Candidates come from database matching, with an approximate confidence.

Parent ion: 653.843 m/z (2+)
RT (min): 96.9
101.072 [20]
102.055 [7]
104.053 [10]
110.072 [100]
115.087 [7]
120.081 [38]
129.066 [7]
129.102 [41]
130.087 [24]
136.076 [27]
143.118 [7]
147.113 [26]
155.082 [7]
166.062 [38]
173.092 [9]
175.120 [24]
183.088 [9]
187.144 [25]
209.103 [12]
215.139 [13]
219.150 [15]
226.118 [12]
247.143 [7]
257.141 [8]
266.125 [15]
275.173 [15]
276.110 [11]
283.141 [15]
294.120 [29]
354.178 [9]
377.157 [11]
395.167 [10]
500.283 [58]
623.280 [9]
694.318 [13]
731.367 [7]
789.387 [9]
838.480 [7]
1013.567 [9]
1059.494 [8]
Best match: [Formyl]-HQTLDALPQGAK
Confidence: fairly confident, 90%
Other possibilities: none
Modified residues: formylation on the N-terminus; Elemental formula: C56H91N17O19; Intensity explained: 71%; Cleavages seen: 8 of 11; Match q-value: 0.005; Measured neutral mass: 1305.671 Da; Order not shown by the fragments: L4-D5, P8-Q9, G10-A11
Peak labels: immonium Q at 101.072, immonium H at 110.072, internal GA at 129.066, y1-H2O at 129.102, y1-NH3 at 130.087, y1 at 147.113, b1 at 166.062, internal TL-CO at 187.144, internal TL at 215.139, internal PQ at 226.118, a2 at 266.125, y3 at 275.173, b2-H2O at 276.110, internal PQG at 283.141, b2 at 294.120, internal PQGA at 354.178, b3-H2O at 377.157, b3 at 395.167, y5 at 500.283, b5 at 623.280, b6 at 694.318, b7-H2O at 789.387, y10 at 1013.567

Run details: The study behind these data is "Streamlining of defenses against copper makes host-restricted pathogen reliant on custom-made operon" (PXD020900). This one is from Bordetella bronchiseptica. Sample details: material: cells; medium: Stainer-Scholte medium. Protein cleavage by trypsin. The instrument in this experiment was Q Exactive.